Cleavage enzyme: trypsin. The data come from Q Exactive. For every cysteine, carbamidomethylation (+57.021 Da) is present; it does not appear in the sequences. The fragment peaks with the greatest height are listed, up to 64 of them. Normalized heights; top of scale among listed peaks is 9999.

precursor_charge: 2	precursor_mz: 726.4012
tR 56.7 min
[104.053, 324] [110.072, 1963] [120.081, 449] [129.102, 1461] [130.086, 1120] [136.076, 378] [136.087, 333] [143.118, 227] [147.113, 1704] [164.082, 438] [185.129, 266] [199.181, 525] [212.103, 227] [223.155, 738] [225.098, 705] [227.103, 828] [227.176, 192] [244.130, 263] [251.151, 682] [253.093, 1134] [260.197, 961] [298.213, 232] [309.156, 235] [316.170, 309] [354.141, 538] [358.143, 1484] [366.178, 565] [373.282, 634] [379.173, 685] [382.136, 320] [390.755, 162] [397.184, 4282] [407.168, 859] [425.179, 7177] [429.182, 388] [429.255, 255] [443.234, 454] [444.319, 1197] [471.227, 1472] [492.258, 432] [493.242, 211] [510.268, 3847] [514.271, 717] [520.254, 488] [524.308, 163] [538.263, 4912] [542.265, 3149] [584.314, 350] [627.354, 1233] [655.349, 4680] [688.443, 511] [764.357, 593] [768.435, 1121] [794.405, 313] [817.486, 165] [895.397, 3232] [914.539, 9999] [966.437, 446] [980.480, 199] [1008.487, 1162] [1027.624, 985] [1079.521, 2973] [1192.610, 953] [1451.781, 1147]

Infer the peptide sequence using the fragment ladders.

Precursor (2+) at m/z 726.4012: neutral mass 1450.788 Da.

y ladder from the C-terminus, baseline water + proton = 19.018:
y1 147.113: +128.095 = K
y2 260.197: +113.084 = L/I
y3 373.282: +113.085 = L/I
y4 444.319: +71.037 = A
y6 688.443: +244.124 = perhaps F + P, or L/I + M (order unknown)
y7 817.486: +129.043 = E
y8 914.539: +97.053 = P
y9 1027.624: +113.085 = L/I
The whole peptide (MH+) lies 424.17 above the last y ion, matching residues not identified by this step

b series read N-terminus first; origin at a proton (1.007):
b? 425.179: +424.172 = residues not identified by this step
b? 538.263: +113.084 = L/I
b? 764.357: +226.094 = perhaps E + P (order unknown)
b? 895.397: +131.040 = M
b? 1008.487: +113.090 = L/I
b? 1079.521: +71.034 = A
b? 1192.610: +113.089 = L/I
From the final b ion to the full peptide (MH+, water subtracted): 241.17 = perhaps K + L/I (order unknown)

What the steps support is [424.172]LPEMLALLK; they leave the rest open. Mass does not tell L from I, so L stands for either.

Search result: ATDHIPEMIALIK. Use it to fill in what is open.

The gap of 424.172 is ATDH, calculated 424.171.
Peptide mass: 1450.785 Da (calculated).

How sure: firm
Fragment annotation: y1 (147.113), y2 (260.197), y3 (373.282), y4 (444.319), y6 (688.443), y7 (817.486), y8 (914.539), y9 (1027.624), b4 (425.179), b5 (538.263), b7 (764.357), b8 (895.397), b9 (1008.487), b10 (1079.521), b11 (1192.610), y1-18 (129.102), y1-17 (130.086), b4-18 (407.168), b5-18 (520.254), b6-18^2 (309.156), a4 (397.184), a5 (510.268), internal IA (185.129), internal LI-28 (199.181), internal HI-28 (223.155), internal DH-28 (225.098), internal PE (227.103), internal LI (227.176), internal HI (251.151), internal DH (253.093), internal IAL (298.213), internal MIA (316.170), internal TDH (354.141), internal PEM (358.143), internal DHI (366.178), internal MIAL (429.255), internal IPEM (471.227), internal PEMIA (542.265), internal PEMIAL (655.349), imm M (104.053), imm H (110.072)